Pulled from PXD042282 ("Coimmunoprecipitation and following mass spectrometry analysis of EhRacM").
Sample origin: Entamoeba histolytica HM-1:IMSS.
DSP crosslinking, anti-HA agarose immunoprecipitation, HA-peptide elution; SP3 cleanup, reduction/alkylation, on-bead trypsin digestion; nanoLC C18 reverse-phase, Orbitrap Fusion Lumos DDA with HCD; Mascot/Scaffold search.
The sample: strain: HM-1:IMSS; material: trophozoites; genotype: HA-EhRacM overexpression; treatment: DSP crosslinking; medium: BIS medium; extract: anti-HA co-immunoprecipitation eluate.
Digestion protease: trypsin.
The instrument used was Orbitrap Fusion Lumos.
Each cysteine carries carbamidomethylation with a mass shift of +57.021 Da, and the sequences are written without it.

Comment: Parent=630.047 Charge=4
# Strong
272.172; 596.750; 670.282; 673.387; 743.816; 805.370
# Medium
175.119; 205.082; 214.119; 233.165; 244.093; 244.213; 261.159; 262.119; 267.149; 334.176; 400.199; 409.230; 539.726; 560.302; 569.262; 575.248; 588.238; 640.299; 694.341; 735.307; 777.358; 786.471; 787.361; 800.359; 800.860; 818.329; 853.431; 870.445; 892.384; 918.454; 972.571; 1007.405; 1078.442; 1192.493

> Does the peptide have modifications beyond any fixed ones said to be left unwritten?
No, nothing to report.

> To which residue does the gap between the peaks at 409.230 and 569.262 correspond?
Observed difference: 160.032. Matching residue: cysteine (C) with carbamidomethylation. Residue mass: 160.031.

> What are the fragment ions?
175.12 → y(1) +R
272.17 → y(2) +P
409.23 → y(3) +H
569.26 → y(4) +C
640.30 → y(5) +A
777.36 → y(6) +H
892.38 → y(7) +D
1007.41 → y(8) +D
1078.44 → y(9) +A
539.73 → y(9)^2
1192.49 → y(10) +N
596.75 → y(10)^2
670.28 → y(11)^2 +F
743.82 → y(12)^2 +F
800.36 → y(13)^2 +L
334.18 → b(3) +LGY
805.37 → b(7)
918.45 → b(8) +L
588.24 → y(10)-NH3^2
735.31 → y(12)-NH3^2
787.36 → b(7)-H2O
233.17 → int LF-CO
244.09 → int DQ
261.16 → int LF
262.12 → int FN
800.86 → y(13)^2 13C

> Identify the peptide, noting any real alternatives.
{"LGYLDDQLLFFNADDHACHPR": "99%"}
Another precursor seems to contribute: AQEM[+15.9949]VDQVSVLLNEAVK/3 at m/z 630.33, with y(5) 560.30, b(5) 575.25, y(6) 673.39, y(7) 786.47, b(7) 818.33, y(9) 972.57